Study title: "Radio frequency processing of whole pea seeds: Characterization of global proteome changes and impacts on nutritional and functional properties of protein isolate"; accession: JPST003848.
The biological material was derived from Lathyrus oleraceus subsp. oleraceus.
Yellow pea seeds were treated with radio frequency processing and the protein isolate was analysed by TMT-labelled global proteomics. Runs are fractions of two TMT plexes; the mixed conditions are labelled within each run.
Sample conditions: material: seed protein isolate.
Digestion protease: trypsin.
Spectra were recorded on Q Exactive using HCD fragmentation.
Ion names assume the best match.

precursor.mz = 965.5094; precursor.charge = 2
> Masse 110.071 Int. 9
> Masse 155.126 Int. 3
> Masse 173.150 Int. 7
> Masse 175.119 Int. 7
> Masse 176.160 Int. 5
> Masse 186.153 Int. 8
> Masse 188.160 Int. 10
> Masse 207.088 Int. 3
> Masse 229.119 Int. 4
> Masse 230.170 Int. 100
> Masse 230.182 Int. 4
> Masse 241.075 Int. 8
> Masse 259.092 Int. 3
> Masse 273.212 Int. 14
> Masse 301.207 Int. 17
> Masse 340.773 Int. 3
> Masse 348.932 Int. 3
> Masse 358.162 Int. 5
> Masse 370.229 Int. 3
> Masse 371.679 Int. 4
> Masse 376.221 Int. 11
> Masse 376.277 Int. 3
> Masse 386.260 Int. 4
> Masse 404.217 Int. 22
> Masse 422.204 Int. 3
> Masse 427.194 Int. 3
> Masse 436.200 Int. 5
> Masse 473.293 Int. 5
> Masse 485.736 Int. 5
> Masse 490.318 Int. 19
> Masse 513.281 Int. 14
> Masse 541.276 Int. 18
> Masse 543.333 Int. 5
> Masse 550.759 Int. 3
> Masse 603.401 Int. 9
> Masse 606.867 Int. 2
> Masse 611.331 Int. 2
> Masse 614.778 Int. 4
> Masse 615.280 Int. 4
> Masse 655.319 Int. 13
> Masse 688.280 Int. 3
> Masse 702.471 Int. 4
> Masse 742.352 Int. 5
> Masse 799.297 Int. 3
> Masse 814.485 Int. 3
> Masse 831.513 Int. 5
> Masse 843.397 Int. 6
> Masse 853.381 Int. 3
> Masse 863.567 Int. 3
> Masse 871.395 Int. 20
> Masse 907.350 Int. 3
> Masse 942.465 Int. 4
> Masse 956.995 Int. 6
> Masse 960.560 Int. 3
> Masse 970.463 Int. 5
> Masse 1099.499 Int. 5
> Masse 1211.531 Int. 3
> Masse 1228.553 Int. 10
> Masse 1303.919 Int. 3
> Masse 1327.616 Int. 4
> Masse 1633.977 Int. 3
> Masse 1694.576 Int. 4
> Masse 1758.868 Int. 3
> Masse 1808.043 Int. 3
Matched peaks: 230.170 whole tag; 404.217 b2; 871.395 b6; 490.318 y2; 541.276 b3; 301.207 b1; 513.281 a3; 273.212 a1; 655.319 b4; 376.221 a2; 1228.553 b9; 603.401 y3; 110.071 imm(H); 241.075 CH internal; 843.397 a6; 956.995 prec-NH3++; 358.162 EVE internal; 1099.499 b8; 831.513 y5; 485.736 b7++; 473.293 y2-NH3; 970.463 b7; 742.352 b5; 436.200 b6++; 1327.616 b10; 615.280 b9++ M+1; 702.471 y4; 229.119 EV internal; 614.778 b9++; 942.465 a7; 259.092 EE internal; 1211.531 b9-NH3; 960.560 y6; 427.194 b6-H2O++; 814.485 y5-NH3; 853.381 b6-H2O
Possible peptides:
1) [TMT6plex]-ACHNSEVEEVIK[TMT6plex]N 99%
Modifications: a TMT 6/10/11-plex tag on the N-terminus and a TMT 6/10/11-plex tag on K12 | Precursor mass error: +0.6 ppm | Backbone bonds with an ion: 11 of 12 | Stretches of unproven order: K12-N13